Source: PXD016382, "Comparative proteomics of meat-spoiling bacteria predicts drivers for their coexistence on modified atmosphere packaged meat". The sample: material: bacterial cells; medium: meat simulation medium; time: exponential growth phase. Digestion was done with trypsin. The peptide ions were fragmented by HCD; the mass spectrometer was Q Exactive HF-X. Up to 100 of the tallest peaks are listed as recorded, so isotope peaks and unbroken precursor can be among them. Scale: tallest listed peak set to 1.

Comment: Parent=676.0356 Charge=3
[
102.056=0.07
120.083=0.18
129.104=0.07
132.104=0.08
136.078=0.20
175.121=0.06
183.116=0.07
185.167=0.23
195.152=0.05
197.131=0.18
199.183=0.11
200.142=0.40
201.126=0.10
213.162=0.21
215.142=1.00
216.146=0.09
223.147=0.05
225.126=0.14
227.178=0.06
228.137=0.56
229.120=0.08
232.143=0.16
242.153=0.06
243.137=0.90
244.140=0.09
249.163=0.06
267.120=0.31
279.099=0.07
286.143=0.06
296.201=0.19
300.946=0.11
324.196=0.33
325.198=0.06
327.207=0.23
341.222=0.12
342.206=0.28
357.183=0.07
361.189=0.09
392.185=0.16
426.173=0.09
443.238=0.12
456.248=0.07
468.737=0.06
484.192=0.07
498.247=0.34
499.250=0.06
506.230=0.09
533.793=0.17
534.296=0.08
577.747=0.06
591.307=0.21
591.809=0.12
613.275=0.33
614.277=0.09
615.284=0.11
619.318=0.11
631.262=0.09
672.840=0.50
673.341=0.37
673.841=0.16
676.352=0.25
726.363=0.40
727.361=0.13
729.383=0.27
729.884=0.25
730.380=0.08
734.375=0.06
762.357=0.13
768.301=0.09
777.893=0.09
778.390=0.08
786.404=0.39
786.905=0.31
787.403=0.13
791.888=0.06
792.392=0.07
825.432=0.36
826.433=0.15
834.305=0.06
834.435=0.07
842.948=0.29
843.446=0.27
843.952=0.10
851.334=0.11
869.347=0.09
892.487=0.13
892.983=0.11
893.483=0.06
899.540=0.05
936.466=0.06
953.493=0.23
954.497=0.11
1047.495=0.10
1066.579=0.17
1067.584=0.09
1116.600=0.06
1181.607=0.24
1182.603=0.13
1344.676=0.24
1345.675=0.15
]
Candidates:
* ELVLNIYDLQVIDHEGR, very high
Modifications: none
Chemical formula: C90H144N24O29
Calculated mass: 2025.0531 Da
Error: +15.7 ppm
Matched intensity: 80%
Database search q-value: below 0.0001
Measured neutral mass: 2025.085 Da
Ions assigned: 175.12: y1, 232.14: y2, 361.19: y3, 498.25: y4, 613.28: y5, 726.36: y6, 825.43: y7, 953.49: y8, 1066.58: y9, 533.79: y9++, 1181.61: y10, 591.31: y10++, 1344.68: y11, 672.84: y11++, 729.38: y12++, 786.40: y13++, 842.95: y14++, 892.49: y15++, 243.14: b2, 342.21: b3, 936.47: y8-NH3, 468.74: y8-NH3++, 777.89: y13-NH3++, 834.44: y14-NH3++, 225.13: b2-H2O, 324.20: b3-H2O, 102.06: a1, 215.14: a2, 185.17: int LV-CO, 200.14: int LN-CO, 201.13: int DL-CO, 213.16: int LV, 228.14: int LN, 229.12: int DL, 242.15: int LQ, 279.10: int YD, 327.21: int VLN, 341.22: int LNI, 357.18: int DLQ, 392.19: int IYD, 456.25: int DLQV, 506.23: int NIYD, 136.08: Imm-Y, 216.15: a2 isotope, 244.14: b2 isotope, 325.20: b3-H2O isotope, 499.25: y4 isotope, 534.30: y9++ isotope, 591.81: y10++ isotope, 614.28: y5 isotope, 673.34: y11++ isotope, 673.84: y11++ 2nd isotope, 727.36: y6 isotope, 729.88: y12++ isotope, 730.38: y12++ 2nd isotope, 778.39: y13-NH3++ isotope, 786.91: y13++ isotope, 787.40: y13++ 2nd isotope, 826.43: y7 isotope, 843.45: y14++ isotope, 843.95: y14++ 2nd isotope, 892.98: y15++ isotope, 893.48: y15++ 2nd isotope, 954.50: y8 isotope, 1067.58: y9 isotope, 1182.60: y10 isotope, 1345.68: y11 isotope